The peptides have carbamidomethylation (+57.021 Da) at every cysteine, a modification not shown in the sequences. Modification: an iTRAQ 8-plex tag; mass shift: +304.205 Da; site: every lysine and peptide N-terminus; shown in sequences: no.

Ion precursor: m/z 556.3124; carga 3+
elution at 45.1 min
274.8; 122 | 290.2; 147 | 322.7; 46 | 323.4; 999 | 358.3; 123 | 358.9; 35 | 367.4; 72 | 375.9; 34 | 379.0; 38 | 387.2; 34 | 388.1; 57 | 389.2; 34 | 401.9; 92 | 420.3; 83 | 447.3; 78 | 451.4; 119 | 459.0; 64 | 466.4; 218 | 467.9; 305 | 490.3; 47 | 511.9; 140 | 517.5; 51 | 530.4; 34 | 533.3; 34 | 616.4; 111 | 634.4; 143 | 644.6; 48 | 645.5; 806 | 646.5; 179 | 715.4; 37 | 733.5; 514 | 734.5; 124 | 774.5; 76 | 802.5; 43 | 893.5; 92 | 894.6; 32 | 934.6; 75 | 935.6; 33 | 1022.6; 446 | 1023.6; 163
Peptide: DLTVCEPPK 80% or DITVCEPPK 20%
Leucine and isoleucine cannot be told apart here.
Neutral mass: 1665.915 Da
Ions assigned under the best match:
274.8: y2++
323.4: y3++
358.3: b4-H2O++
367.4: b4++
379.0: y4-H2O++
388.1: y4++
420.3: b1
447.3: b5++
451.4: y1
459.0: y5-H2O++
467.9: y5++
511.9: b6++
517.5: y6++
530.4: y2-H2O
533.3: b2
616.4: b3-H2O
634.4: b3
645.5: y3
646.5: y3 iso1
715.4: b4-H2O
733.5: b4
734.5: b4 iso1
774.5: y4
893.5: b5
894.6: b5 iso1
934.6: y5
935.6: y5 iso1
1022.6: b6
1023.6: b6 iso1

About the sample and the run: Organism(s): Rattus rattus. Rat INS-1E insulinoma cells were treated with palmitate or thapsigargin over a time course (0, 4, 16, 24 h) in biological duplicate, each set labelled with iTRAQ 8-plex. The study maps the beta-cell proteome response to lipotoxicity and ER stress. Experimental condition: material: INS-1E insulinoma cells; strain: INS-1E. Enzymatic digestion was performed using trypsin. Mass spectrometer: LTQ Orbitrap Velos. Fragmentation method: CID. Fragment masses are of low resolution, good to about 0.5 m/z.